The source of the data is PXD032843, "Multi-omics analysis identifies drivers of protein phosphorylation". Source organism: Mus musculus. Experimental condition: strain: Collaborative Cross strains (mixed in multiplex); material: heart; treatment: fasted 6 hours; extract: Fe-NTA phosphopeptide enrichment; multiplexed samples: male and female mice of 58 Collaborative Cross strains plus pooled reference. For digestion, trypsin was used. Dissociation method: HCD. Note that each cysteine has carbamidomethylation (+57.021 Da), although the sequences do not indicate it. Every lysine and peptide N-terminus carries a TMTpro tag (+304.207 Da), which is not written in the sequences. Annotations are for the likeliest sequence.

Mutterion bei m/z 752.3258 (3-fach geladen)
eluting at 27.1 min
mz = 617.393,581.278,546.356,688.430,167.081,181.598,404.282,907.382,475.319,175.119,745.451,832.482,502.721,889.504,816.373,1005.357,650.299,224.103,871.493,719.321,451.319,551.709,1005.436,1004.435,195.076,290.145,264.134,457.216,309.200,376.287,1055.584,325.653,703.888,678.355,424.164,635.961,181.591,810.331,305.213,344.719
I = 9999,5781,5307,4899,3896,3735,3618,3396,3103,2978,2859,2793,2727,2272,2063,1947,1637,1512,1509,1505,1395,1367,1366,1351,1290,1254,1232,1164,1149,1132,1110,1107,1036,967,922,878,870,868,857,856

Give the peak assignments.
175.119	y1 +R
290.145	y2 +D
581.278	y5 +PGH
1005.357	y8 +PCS[Phospho]
551.709	y9 2+ +P
404.282	b1 +V
475.319	b2 +A
546.356	b3 +A
617.393	b4 +A
688.430	b5 +A
745.451	b6 +G
832.482	b7 +S
889.504	b8 +G
650.299	y6-H3PO4
325.653	y6-H3PO4 2+
810.331	y7-H3PO4
907.382	y8-H3PO4
1004.435	y9-H3PO4
502.721	y9-H3PO4 2+
871.493	b8-H2O
1055.584	b10-H3PO4
376.287	a1
305.213	intact tag
1005.436	y9-H3PO4 13C

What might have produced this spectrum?
VAAAAGSGPS[Phospho]PPCS[Phospho]PGHDR - 99%

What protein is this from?
Phosphatidylinositol 4-kinase type 2-alpha (Pi4k2a, Q2TBE6), residues 38 to 56.

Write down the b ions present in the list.
b1, b2, b3, b4, b5, b6, b7 and b8.